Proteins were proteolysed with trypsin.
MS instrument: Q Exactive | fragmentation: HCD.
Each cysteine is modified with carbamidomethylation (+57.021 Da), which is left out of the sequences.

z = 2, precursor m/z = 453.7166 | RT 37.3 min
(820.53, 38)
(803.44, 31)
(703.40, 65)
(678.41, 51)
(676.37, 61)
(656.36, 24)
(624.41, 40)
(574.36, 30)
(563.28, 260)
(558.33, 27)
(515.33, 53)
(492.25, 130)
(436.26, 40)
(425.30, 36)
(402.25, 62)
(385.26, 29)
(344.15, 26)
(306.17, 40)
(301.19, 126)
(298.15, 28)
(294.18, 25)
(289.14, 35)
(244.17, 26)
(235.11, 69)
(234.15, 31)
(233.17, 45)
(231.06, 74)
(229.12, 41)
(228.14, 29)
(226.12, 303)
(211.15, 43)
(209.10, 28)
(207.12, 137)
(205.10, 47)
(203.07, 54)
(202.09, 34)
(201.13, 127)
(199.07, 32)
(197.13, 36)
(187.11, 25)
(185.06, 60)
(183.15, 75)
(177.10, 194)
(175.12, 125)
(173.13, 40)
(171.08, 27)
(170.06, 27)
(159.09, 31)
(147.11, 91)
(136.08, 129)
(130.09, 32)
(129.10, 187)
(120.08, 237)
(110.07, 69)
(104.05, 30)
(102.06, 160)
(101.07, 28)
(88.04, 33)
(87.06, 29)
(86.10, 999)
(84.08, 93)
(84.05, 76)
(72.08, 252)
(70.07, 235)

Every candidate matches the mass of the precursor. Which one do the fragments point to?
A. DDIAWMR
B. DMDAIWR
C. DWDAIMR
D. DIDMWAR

DDIAWMR, listed as A.

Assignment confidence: high
Explained peaks: 86.10 imm L/I; 88.04 a1; 104.05 imm M; 159.09 imm W; 175.12 y1; 203.07 a2; 231.06 b2; 289.14 y2-NH3; 306.17 y2; 344.15 b3; 492.25 y3; 563.28 y4; 676.37 y5